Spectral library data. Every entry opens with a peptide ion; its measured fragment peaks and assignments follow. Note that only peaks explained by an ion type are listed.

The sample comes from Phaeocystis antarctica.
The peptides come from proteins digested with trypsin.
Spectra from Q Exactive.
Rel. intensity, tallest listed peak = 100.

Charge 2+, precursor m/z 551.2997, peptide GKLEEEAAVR
84.045 <35> imm. E-H2O
84.081 <51> imm. K-NH3
86.097 <100> imm. L/I
102.055 <32> imm. E
158.091 <6> y1-NH3
169.097 <8> b2-NH3
175.119 <37> y1
186.123 <40> b2
257.161 <5> y2-NH3
281.196 <16> b3-H2O
299.207 <10> b3
416.261 <9> y4
522.789 <5> y9²⁺
545.305 <8> y5
674.345 <17> y6
803.390 <36> y7
916.477 <35> y8
Confidence: 0.99

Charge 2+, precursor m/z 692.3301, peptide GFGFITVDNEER
102.055 <16> imm. E
120.081 <100> imm. F
158.092 <12> y1-NH3
173.128 <5> internal-TV-CO
175.118 <31> y1
177.102 <56> a2
187.144 <4> internal-IT-CO
197.128 <5> internal-IT-H2O
201.123 <6> internal-TV
205.097 <42> b2
215.138 <12> internal-IT
262.118 <39> b3
304.161 <13> y2
381.191 <21> a4
409.187 <11> b4
547.246 <24> y4
662.275 <23> y5
761.338 <15> y6
862.388 <64> y7
975.471 <36> y8
1179.553 <7> y10
Confidence: 0.99

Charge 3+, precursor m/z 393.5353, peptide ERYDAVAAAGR
84.045 <35> imm. E-H2O
88.040 <6> imm. D
102.055 <26> a1
112.087 <11> imm. R-NH3
136.076 <100> imm. Y
158.092 <20> y1-NH3
175.119 <58> y1
215.114 <8> y2-NH3
232.140 <10> y2
286.152 <9> b2
303.177 <18> y3
374.214 <22> y4
445.252 <34> y5
564.240 <30> b4
635.277 <26> b5
734.350 <7> b6
Confidence: 0.99